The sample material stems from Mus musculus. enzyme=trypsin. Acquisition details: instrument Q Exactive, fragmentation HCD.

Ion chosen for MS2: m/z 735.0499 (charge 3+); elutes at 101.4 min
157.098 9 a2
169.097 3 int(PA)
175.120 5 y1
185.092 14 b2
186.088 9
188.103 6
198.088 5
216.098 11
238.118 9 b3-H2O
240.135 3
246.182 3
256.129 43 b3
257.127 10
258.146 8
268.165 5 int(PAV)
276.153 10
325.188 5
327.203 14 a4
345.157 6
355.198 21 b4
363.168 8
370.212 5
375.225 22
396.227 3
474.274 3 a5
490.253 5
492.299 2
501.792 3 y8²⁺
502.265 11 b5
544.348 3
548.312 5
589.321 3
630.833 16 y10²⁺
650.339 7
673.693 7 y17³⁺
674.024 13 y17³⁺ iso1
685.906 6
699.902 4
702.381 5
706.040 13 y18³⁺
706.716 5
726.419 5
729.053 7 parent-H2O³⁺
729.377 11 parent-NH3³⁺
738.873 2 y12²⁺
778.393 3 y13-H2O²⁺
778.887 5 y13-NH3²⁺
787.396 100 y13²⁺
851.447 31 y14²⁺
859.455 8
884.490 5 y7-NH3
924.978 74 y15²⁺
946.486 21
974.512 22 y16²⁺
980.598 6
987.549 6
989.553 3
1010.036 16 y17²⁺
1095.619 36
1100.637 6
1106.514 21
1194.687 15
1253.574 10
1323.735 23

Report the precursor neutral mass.
2202.128 Da; that is (m/z − 1.00728) times 3.

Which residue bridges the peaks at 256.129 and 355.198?
Spacing 99.069 -> valine (V), residue mass 99.068.

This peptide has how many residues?
A total of 19 residues.

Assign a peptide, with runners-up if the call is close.
SPAVFKPTDEETIQERLSR
Assignment confidence: almost certain
Likely co-fragmented peptide: ANALLIREVDVEK, 2+, precursor 735.42. Ions: 186.088 b2, 257.127 b3, 370.212 b4, 375.225 y3, 490.253 y4, 589.321 y5, 980.598 b9, 987.549 y8, 1095.619 b10, 1100.637 y9, 1194.687 b11, 1323.735 b12